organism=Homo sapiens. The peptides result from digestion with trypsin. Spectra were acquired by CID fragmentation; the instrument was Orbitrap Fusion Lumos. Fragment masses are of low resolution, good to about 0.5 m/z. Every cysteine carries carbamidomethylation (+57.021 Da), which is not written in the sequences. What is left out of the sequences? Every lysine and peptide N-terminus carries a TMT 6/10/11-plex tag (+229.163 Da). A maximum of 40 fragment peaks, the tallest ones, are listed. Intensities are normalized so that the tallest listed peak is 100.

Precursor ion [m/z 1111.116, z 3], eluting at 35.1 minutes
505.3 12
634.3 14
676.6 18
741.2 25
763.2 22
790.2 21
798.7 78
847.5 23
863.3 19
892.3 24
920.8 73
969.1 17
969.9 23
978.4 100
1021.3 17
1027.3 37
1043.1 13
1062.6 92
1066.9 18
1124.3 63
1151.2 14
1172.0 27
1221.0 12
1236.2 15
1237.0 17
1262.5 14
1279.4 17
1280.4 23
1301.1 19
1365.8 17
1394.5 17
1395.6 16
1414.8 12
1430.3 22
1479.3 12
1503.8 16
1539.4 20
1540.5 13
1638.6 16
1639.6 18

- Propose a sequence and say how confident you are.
  PGPREES[Phospho]EEEEDEDDEEEEEEEK (confidence 0.99)

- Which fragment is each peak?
  505.3 → y2
634.3 → y3
741.2 → b11-98(2+)
763.2 → y4
790.2 → b11(2+)
798.7 → b12-98(2+)
847.5 → b12(2+)
863.3 → b13-98(2+)
892.3 → y5
920.8 → b14-98(2+)
969.1 → b14(2+)
1021.3 → y6
1027.3 → b15(2+)
1236.2 → b19-98(2+)
1279.4 → y8
1394.5 → y9
1395.6 → y9+i
1638.6 → y11
1639.6 → y11+i

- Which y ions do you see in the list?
  y2, y3, y4, y5, y6, y8, y9 and y11.

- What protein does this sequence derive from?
  Protein DEK (DEK, P35659), residues 26 to 48.

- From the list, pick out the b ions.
  b11, b12, b14 and b15.

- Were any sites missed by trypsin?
  The chain stayed uncut after R4, which makes 1.